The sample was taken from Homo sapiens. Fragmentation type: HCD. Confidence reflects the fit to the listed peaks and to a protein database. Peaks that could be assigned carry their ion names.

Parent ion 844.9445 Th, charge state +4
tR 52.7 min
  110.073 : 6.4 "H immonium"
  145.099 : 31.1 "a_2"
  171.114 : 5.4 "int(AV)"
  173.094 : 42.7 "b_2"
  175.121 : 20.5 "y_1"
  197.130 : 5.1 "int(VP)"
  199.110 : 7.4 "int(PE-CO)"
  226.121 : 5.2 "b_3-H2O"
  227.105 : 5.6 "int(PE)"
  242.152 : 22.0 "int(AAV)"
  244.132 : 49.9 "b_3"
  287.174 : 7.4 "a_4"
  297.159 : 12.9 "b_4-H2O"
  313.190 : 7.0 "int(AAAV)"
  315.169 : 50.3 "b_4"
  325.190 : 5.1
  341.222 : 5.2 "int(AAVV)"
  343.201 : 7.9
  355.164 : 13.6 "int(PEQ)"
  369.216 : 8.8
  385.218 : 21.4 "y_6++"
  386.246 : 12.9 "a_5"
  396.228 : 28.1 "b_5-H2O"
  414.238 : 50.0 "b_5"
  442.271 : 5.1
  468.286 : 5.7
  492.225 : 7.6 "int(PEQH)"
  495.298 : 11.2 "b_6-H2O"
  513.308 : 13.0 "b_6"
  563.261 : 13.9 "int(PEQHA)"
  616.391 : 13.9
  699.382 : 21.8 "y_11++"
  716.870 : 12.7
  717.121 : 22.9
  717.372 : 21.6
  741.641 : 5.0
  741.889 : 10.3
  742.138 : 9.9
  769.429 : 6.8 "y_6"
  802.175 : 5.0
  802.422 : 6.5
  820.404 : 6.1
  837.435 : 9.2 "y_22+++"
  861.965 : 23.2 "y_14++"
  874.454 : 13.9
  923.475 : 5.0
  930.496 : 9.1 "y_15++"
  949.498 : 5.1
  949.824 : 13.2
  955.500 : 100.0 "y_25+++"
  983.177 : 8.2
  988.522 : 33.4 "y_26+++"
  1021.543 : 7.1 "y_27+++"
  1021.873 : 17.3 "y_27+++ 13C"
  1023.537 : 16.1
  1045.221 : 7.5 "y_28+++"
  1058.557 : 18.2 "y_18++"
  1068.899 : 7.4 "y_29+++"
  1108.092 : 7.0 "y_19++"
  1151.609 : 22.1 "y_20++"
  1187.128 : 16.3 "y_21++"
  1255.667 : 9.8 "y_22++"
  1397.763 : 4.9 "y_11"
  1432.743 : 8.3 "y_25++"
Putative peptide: TAAAVVPEQHASVAGQHPLDWLLTDRGPFHR
Conf.: confident, 99%
Chemical formula: C151H230N46O43 | Monoisotopic mass: 3375.7225 Da | Precursor error: +7.8 ppm | Intensity explained: 79% | Bonds covered: 15 of 30 | From protein: BMP/retinoic acid-inducible neural-specific protein 2 (BRINP2, Q9C0B6)